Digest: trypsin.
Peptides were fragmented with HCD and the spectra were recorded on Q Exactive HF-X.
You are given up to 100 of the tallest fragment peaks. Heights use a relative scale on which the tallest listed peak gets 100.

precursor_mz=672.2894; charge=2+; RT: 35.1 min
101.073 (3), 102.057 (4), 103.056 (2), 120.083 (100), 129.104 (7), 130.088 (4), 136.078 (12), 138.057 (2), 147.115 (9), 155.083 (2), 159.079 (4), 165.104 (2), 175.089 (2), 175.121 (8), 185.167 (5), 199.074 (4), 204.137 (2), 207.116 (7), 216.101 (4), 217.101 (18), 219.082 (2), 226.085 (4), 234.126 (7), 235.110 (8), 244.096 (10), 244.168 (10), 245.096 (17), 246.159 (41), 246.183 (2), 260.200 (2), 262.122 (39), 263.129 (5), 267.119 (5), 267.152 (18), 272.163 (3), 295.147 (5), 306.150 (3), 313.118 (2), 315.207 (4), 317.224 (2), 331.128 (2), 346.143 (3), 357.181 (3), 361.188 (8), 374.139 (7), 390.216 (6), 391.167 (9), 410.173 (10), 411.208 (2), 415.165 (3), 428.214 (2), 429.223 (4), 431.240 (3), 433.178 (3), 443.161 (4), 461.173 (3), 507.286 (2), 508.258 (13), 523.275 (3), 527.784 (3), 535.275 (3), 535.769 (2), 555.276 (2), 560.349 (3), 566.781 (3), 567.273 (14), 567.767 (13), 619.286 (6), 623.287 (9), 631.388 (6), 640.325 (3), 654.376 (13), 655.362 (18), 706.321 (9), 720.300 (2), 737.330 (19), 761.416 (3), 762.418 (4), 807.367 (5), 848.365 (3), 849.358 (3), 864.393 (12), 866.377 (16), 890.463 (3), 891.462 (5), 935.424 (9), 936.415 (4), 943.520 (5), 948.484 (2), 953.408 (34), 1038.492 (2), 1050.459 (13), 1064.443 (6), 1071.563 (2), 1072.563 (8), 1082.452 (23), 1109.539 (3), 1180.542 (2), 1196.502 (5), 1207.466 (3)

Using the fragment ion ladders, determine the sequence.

The precursor is at m/z 672.2894, its charge is 2+, and its neutral mass is 1342.564 Da.

y ladder, starting at 19.018 for water plus a proton, read from the C-terminus:
y1 175.121: +156.103 = R
y2 246.159: +71.038 = A
y3 361.188: +115.029 = D
y4 508.258: +147.070 = F
y5 623.287: +115.029 = D
y6 737.330: +114.043 = N
y7 866.377: +129.047 = E
y8 953.408: +87.031 = S
y9 1082.452: +129.044 = E
y10 1196.502: +114.050 = N
Going from the last y ion to the whole peptide (MH+): 147.07 = F

Reading the b ions from the N-terminus, with a proton (1.007) as the start:
b2 262.122: +261.115 = maybe F + N; order not shown
b3 391.167: +129.045 = E

Matched peptide: FNESENDFDAR. Calculated mass: 1342.543 Da.

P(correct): 0.99
Fragment ions: {"y1": 175.121, "y2": 246.159, "y3": 361.188, "y4": 508.258, "y5": 623.287, "y6": 737.330, "y7": 866.377, "y8": 953.408, "y9": 1082.452, "y10": 1196.502, "b2": 262.122, "b3": 391.167, "y6-NH3": 720.300, "y7-H2O": 848.365, "y9-H2O": 1064.443, "b2-NH3": 245.096, "b3-NH3": 374.139, "b4-NH3": 461.173, "a2": 234.126, "int NE-CO": 216.101, "int NE-H2O": 226.085, "int NE": 244.096, "int NES-H2O": 313.118, "int NES": 331.128, "Imm-E": 102.057, "Imm-F": 120.083}